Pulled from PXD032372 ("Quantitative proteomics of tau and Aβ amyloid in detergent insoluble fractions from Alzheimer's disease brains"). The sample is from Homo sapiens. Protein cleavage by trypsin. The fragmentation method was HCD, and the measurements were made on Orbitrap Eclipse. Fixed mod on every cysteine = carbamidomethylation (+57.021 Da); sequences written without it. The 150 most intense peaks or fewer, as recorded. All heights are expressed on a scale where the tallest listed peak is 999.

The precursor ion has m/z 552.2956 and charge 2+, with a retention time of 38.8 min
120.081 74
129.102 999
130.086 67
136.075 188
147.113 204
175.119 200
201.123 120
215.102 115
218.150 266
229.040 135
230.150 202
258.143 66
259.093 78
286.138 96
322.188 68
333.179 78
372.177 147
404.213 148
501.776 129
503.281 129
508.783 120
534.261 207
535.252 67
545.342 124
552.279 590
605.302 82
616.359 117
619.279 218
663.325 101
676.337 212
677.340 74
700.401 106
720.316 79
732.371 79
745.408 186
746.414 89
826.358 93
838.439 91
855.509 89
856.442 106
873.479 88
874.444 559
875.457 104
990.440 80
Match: TKEELVADAK
Certainty: 90%
Mods: none
Cleavages seen: 9 of 9
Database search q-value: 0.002
Specificity: one end was not made by the enzyme
Peak assignments:
  129.102 y1-18
  130.086 y1-17
  147.113 y1
  201.123 y2-17
  218.150 y2
  230.150 b2
  286.138 internal VAD
  333.179 y3
  372.177 internal EEL
  404.213 y4
  501.776 y9^2+
  503.281 y5
  616.359 y6
  745.408 y7
  746.414 y7 M+1
  856.442 y8-18
  874.444 y8